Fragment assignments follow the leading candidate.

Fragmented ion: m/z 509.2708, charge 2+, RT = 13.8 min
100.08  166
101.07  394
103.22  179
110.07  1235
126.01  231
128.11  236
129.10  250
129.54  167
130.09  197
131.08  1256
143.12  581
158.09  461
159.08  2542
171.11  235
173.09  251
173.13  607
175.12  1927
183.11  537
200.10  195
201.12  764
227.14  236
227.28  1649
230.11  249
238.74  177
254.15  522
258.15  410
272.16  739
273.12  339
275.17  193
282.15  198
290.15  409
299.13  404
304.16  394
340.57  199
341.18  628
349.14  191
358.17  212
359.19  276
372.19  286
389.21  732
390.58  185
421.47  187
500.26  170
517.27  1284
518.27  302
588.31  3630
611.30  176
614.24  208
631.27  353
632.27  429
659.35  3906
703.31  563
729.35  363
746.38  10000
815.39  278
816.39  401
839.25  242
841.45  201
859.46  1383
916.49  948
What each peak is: 175.12 -> y(1), 290.15 -> y(2), 389.21 -> y(3), 517.27 -> y(4), 588.31 -> y(5), 659.35 -> y(6), 746.38 -> y(7), 859.46 -> y(8), 916.49 -> y(9), 159.08 -> b(2), 272.16 -> b(3), 359.19 -> b(4), 158.09 -> y(1)-NH3, 273.12 -> y(2)-NH3, 372.19 -> y(3)-NH3, 729.35 -> y(7)-NH3, 841.45 -> y(8)-H2O, 254.15 -> b(3)-H2O, 341.18 -> b(4)-H2O, 131.08 -> a(2), 500.26 -> p-H2O^2+, 143.12 -> internal-GL-CO, 171.11 -> internal-GL, 173.13 -> internal-LS-CO, 183.11 -> internal-LS-H2O, 200.10 -> internal-AQ, 201.12 -> internal-LS, 230.11 -> internal-SAA, 258.15 -> internal-GLS, 358.17 -> internal-SAAQ, 101.07 -> immonium Q
Assignment: TGLSAAQVDR
Certainty: 99%
Modified residues: none
Chemical formula: C41H72N14O16
Matched intensity: 79%
Cleavages seen: 9 of 9
Termini: one end was not made by the enzyme
Residues whose order the peaks leave open: none

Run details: Protein digestion was performed with trypsin. Precursors were fragmented using HCD.